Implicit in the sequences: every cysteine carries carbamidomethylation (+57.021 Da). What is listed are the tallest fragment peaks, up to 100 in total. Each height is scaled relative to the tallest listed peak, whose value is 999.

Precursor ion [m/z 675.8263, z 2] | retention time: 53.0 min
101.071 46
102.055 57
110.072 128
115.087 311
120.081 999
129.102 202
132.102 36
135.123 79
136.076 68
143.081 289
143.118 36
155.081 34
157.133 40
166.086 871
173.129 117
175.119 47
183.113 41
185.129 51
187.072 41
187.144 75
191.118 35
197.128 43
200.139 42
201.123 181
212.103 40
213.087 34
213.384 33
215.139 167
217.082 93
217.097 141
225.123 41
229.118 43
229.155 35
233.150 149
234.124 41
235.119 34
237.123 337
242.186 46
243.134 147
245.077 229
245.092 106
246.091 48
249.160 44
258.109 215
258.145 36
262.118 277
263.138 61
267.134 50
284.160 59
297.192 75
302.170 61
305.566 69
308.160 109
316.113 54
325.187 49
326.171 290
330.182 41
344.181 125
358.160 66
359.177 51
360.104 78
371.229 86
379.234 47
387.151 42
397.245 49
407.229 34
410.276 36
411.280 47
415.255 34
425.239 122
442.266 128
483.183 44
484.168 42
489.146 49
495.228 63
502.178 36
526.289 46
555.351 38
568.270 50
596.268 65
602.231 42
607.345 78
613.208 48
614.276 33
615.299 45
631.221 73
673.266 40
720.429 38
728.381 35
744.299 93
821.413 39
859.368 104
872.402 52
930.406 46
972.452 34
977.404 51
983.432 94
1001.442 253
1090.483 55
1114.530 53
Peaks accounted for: 102.055 -> Imm-E, 115.087 -> a2, 120.081 -> Imm-F, 143.081 -> b2, 157.133 -> int(IA-CO), 166.086 -> y1, 185.129 -> int(IA), 187.072 -> int(AD), 215.139 -> int(EL-CO), 217.082 -> int(DE-CO), 225.123 -> int(EL-H2O), 237.123 -> y2, 242.186 -> int(LK), 243.134 -> int(EL), 245.077 -> int(DE), 258.109 -> b3, 258.145 -> int(KE), 316.113 -> int(ADE), 358.160 -> int(DEL), 360.104 -> int(DED), 371.229 -> int(ELK), 387.151 -> b4, 425.239 -> y7^2+, 442.266 -> int(KEIA), 484.168 -> b5-H2O, 489.146 -> int(DEDE), 502.178 -> b5, 607.345 -> y5, 613.208 -> b6-H2O, 631.221 -> b6, 720.429 -> y6, 744.299 -> b7, 872.402 -> b8, 983.432 -> b9-H2O, 1001.442 -> b9, 1114.530 -> b10
Putative IDs:
1. AADEDELKEIAF [confident]
PTMs: none; Chemical formula: C59H91N13O23; Monoisotopic mass: 1349.6351 Da; Backbone bonds with an ion: 10 of 11; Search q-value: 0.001; Protein match: Collagen alpha-3(VI) chain (Col6a3, E9PWQ3); Residues: 585-596; Termini: one end was not made by the enzyme; Stretches of unproven order: none

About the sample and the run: Organism of origin: Mus musculus. The sample: treatment: pulsed SILAC heavy lysine diet. The digest was prepared with trypsin. The method of fragmentation was HCD.